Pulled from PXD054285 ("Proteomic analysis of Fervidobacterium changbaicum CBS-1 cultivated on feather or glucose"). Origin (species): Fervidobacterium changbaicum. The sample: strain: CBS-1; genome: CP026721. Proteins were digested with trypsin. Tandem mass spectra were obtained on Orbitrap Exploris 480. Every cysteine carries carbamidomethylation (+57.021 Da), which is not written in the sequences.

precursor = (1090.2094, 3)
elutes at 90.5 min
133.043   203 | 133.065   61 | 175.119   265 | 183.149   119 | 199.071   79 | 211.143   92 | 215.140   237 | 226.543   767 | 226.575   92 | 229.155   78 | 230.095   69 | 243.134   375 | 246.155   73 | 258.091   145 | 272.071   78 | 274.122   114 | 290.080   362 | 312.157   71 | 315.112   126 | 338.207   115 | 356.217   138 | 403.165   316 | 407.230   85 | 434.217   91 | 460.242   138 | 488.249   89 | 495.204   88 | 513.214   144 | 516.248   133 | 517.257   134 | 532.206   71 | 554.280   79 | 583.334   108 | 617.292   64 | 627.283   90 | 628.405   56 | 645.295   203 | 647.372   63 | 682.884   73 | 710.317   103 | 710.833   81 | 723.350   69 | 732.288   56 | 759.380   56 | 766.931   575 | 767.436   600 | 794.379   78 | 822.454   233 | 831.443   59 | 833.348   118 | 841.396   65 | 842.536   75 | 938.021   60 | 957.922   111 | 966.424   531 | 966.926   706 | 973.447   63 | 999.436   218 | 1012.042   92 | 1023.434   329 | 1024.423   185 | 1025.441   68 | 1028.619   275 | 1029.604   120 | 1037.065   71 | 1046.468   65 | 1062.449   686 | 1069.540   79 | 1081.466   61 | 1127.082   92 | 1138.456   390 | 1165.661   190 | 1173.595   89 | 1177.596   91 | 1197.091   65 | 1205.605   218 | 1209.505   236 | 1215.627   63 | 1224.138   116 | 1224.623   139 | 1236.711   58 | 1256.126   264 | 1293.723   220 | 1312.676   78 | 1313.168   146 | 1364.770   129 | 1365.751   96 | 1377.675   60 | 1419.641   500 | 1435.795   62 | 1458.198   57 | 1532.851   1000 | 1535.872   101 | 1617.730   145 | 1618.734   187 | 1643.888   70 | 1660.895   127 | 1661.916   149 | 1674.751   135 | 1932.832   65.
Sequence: ELLCEITGTDDM[Oxidation]TLQPAAGAHGELTGLLVAR (high)
Elemental formula: C138H230N38O49S2 | Share of listed intensity explained: 42% | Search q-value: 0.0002 | Residues whose order the peaks leave open: E1-L2, G8-M12, T13-L14, G22-E23, L24-T25, G26-V29
Identified fragments:
175.119  y1
246.155  y2
628.405  y6
842.536  y8
1028.619  y10
1165.661  y11
583.334  y11(2+)
1236.711  y12
1293.723  y13
647.372  y13(2+)
1364.770  y14
682.884  y14(2+)
1435.795  y15
1532.851  y16
766.931  y16(2+)
1660.895  y17
938.021  y19(2+)
1205.605  y24(2+)
1256.126  y25(2+)
1312.676  y26(2+)
243.134  b2
356.217  b3
516.248  b4
645.295  b5
1643.888  y17-NH3
822.454  y17-NH3(2+)
1197.091  y24-NH3(2+)
338.207  b3-H2O
627.283  b5-H2O
841.396  b7-H2O
215.140  a2
488.249  a4
617.292  a5
403.165  internal LCE
133.043  imm C(cam)
767.436  y16(2+) isotope
1313.168  y26(2+) isotope